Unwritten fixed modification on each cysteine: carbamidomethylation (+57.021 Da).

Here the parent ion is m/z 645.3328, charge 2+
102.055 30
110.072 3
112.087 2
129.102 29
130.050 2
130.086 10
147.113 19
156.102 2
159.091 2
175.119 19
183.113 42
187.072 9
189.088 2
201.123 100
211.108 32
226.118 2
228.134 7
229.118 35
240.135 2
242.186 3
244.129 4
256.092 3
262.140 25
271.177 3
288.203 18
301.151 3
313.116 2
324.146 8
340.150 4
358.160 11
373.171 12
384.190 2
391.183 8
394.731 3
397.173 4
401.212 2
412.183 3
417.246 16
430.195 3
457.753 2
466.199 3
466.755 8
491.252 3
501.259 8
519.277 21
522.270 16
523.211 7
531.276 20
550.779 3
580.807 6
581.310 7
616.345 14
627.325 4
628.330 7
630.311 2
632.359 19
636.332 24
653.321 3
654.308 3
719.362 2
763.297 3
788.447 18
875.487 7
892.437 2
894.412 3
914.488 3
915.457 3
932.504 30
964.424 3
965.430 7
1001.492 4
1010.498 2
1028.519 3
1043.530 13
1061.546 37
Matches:
  EVEGSGVIKEDK, firm
PTMs: none
Chemical formula: C54H92N14O22
Calculated monoisotopic mass: 1288.6511 Da
Precursor error: -0.0 ppm
Share of listed intensity explained: 71%
Residues the ladder does not order: G6-V7
Ions assigned: 147.11 is y1 | 262.14 is y2 | 391.18 is y3 | 519.28 is y4 | 632.36 is y5 | 788.45 is y7 | 394.73 is y7++ | 875.49 is y8 | 932.50 is y9 | 466.76 is y9++ | 1061.55 is y10 | 531.28 is y10++ | 580.81 is y11++ | 229.12 is b2 | 358.16 is b3 | 1028.52 is b10 | 129.10 is y1-H2O | 130.09 is y1-NH3 | 244.13 is y2-H2O | 373.17 is y3-H2O | 914.49 is y9-H2O | 457.75 is y9-H2O++ | 1043.53 is y10-H2O | 522.27 is y10-H2O++ | 211.11 is b2-H2O | 340.15 is b3-H2O | 397.17 is b4-H2O | 102.06 is a1 | 201.12 is a2 | 636.33 is parent-H2O++ | 187.07 is internal EG | 242.19 is internal IK | 301.15 is internal GSGV | 581.31 is y11++ iso1

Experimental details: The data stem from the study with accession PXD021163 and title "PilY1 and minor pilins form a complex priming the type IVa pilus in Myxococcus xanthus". Material from Myxococcus xanthus DK 1622 was analysed. Conditions of this sample: strain: DK1622 derivative. Digested with trypsin. Note that the instrument was Q Exactive.